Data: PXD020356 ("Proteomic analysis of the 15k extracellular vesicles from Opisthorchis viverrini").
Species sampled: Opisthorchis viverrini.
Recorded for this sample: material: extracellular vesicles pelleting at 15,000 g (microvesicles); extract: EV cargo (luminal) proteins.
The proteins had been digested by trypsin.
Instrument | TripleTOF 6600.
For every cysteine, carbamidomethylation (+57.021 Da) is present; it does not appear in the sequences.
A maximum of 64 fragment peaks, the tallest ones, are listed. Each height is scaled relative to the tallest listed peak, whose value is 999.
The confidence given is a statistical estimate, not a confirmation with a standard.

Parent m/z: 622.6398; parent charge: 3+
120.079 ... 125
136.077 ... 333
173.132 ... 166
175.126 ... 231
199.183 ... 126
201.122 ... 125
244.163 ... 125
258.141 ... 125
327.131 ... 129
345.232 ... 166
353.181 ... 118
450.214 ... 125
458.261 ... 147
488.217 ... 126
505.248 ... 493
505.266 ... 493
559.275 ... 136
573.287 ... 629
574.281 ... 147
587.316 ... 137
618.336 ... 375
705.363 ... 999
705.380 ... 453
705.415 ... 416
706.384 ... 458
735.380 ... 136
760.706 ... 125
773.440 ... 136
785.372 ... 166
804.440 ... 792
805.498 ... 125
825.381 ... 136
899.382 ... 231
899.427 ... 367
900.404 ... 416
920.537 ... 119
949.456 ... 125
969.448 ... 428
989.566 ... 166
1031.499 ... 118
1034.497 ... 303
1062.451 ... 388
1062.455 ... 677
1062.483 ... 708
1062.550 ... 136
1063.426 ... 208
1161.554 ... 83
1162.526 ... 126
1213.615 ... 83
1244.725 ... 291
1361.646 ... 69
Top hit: KSEIDPDNYVSICGLR (prob. 99%)
Calculated monoisotopic mass: 1864.8989 Da
Mass error: -0.7 ppm
Explained intensity: 40%
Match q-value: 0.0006
Order not fixed by the main ion series: K1-I4, P6-D7, C13-R16
Ions assigned: y6 = 705.36; y7 = 804.44; b9 = 1062.48; b5 = 573.29; y4 = 505.25; y5 = 618.34; b8 = 899.43; imm. Y = 136.08; b7 = 785.37; b4 = 458.26; int PDN = 327.13; b8(2+) = 450.21; b10 = 1161.55; b12 = 1361.65